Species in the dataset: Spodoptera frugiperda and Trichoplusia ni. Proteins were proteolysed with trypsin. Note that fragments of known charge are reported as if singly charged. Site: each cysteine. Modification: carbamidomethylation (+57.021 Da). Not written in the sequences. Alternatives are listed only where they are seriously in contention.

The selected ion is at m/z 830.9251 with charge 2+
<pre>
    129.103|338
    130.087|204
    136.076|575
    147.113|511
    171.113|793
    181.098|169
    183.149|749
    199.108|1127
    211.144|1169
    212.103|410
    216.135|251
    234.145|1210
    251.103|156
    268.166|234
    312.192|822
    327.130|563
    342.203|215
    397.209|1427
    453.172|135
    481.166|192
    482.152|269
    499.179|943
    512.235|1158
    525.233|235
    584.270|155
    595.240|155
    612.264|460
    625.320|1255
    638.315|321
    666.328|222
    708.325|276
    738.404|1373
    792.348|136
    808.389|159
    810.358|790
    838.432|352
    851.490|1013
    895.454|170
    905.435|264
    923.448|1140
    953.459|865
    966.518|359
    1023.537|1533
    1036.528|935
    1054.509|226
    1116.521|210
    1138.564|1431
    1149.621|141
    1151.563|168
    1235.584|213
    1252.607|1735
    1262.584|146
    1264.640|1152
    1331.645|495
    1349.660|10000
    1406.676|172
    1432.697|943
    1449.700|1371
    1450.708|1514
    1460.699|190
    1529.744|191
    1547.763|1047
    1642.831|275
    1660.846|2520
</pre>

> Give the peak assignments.
147.113 y1; 234.145 y2; 397.209 y3; 512.235 y4; 625.320 y5; 738.404 y6; 851.490 y7; 966.518 y8; 1023.537 y9; 1138.564 y10; 1252.607 y11; 1349.660 y12; 1450.708 y13; 1547.763 y14; 211.144 b2; 312.192 b3; 638.315 b6; 810.358 b8; 923.448 b9; 1036.528 b10; 1149.621 b11; 1264.640 b12; 129.103 y1-18; 130.087 y1-17; 216.135 y2-18; 1235.584 y11-17; 1331.645 y12-18; 666.328 y12-18^2; 1432.697 y13-18; 1529.744 y14-18; 792.348 b8-18; 905.435 b9-18; 183.149 a2; 895.454 a9; 1660.846 precursor; 171.113 internal-PT-28; 181.098 internal-PT-18; 199.108 internal-PT; 212.103 internal-PN; 251.103 internal-YS; 327.130 internal-PND; 342.203 internal-DIL; 499.179 internal-PNDGD; 525.233 internal-PTPND; 612.264 internal-PNDGDI; 136.076 imm. Y

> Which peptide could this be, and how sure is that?
#1 IPTPNDGDILLDYSK, high

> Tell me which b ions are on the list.
b2, b3, b6, b8, b9, b10, b11 and b12.

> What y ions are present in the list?
y1, y2, y3, y4, y5, y6, y7, y8, y9, y10, y11, y12, y13 and y14.

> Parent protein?
Glucose-6-phosphate isomerase (SFRICE_020782, A0A2H1W7Y5, Spodoptera frugiperda), residues 75 to 89; the same sequence is also encoded elsewhere (other genes: 3).